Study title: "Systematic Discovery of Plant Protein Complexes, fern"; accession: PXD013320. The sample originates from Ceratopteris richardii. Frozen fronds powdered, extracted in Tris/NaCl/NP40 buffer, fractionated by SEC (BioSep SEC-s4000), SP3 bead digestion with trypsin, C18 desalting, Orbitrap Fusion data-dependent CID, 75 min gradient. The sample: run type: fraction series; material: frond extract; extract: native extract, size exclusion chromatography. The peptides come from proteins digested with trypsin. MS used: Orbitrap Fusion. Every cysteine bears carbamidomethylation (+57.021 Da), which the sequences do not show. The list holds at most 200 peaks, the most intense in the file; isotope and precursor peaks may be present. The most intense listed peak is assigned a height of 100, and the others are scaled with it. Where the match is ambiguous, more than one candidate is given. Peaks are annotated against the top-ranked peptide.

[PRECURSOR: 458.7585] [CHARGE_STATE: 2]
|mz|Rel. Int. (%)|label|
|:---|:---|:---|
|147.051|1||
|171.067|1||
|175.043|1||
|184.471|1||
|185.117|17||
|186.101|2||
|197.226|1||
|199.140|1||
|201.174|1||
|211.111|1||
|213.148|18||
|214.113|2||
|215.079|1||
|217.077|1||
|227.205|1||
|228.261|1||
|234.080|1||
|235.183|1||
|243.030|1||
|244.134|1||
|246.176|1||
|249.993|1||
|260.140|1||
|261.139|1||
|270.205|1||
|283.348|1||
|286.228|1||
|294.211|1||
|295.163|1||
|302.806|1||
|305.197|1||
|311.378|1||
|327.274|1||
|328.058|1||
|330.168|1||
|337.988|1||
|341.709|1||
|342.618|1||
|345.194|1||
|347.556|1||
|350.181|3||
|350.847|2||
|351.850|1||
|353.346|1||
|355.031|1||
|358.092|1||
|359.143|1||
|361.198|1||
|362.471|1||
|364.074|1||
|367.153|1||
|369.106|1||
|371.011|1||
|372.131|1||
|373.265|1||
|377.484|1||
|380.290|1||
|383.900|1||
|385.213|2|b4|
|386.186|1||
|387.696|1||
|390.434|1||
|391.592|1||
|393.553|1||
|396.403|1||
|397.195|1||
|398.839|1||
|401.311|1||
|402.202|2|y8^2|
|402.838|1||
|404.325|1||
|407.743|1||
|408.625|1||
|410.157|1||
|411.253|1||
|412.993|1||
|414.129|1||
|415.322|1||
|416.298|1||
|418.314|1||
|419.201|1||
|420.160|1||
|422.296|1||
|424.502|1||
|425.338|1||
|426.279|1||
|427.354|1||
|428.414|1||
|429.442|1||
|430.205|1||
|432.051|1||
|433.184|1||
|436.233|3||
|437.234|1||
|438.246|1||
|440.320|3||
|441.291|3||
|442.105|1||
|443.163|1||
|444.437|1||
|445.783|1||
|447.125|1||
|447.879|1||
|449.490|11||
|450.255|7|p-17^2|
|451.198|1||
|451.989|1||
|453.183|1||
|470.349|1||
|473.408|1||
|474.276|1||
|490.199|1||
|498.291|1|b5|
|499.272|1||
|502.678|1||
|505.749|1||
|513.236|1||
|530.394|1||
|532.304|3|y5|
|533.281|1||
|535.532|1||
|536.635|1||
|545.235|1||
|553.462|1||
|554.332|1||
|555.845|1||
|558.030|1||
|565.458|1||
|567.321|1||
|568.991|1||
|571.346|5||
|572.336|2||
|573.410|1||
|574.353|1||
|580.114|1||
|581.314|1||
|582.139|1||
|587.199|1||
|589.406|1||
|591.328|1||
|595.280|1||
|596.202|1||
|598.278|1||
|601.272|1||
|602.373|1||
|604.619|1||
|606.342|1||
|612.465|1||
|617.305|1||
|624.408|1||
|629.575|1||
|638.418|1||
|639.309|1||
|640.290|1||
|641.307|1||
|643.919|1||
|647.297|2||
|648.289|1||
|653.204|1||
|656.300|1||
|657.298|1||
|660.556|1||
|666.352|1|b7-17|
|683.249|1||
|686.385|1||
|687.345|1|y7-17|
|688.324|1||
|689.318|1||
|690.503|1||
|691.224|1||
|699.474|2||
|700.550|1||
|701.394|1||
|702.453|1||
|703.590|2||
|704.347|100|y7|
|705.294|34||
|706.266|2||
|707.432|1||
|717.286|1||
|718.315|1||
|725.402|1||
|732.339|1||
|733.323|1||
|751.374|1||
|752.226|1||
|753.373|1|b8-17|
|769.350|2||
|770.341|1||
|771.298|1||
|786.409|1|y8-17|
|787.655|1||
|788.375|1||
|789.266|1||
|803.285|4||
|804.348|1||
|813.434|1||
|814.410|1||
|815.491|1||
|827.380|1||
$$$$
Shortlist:
1) LVGDLNASK (probable)
Monoisotopic mass: 915.5025 Da | Intensity explained: 39% | Cleavages seen: 4 of 8 | Source protein: Triosephosphate isomerase, chloroplastic (KP509_23G018900, A0A8T2RXI3) | Protein's organism: Ceratopteris richardii | Precursor neutral mass: 915.502 Da | Order taken from the database: G3-D4, N6-K9